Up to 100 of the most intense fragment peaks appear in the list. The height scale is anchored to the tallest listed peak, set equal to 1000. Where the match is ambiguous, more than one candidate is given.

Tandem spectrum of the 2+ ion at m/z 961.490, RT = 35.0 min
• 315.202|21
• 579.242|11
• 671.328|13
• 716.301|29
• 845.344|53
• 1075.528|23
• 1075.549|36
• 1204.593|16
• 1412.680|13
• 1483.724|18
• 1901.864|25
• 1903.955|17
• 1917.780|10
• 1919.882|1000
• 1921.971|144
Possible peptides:
  EFKVEVNQGQPQVEYK: possible, 60%
  anything else: possible, 40%
Neutral mass: 1920.965 Da
Labelled peaks: 1921.971 parent

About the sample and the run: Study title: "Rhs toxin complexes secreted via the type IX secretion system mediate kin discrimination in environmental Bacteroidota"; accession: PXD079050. Species: Chryseobacterium nematophagum. Conditions of this sample: material: culture supernatant (secreted proteins); time: overnight culture; extract: TCA precipitation. The peptides result from digestion with trypsin. Instrument used: timsTOF HT.